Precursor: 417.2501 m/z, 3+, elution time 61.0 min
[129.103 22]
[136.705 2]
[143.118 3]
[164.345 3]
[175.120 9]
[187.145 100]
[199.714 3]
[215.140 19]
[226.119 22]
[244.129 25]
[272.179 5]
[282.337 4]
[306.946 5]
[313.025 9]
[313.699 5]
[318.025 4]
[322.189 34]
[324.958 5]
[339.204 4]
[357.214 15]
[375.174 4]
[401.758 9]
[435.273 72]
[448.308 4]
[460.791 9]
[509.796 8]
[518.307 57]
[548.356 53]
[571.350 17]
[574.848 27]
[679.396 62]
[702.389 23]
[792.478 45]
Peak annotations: 175.120 (y1), 322.189 (y2), 435.273 (y3), 548.356 (y4), 679.396 (y5), 792.478 (y6), 460.791 (y7++), 518.307 (y8++), 574.848 (y9++), 215.140 (b2), 571.350 (b5), 702.389 (b6), 509.796 (y8-NH3++), 187.145 (a2), 244.129 (int(DK)), 357.214 (int(LDK))
Plausible peptides: {"TLDKIMILFR": "99%"}
Mods: none
Molecular formula: C58H100N14O14S
Theoretical neutral mass: 1248.7264 Da
Precursor mass error: +1.6 ppm
Explained intensity: 83%
Protein's organism: Homo sapiens
Stretches of unproven order: none

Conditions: In terms of species, the sample is from Homo sapiens. Cleavage enzyme: trypsin. Fragmentation by HCD.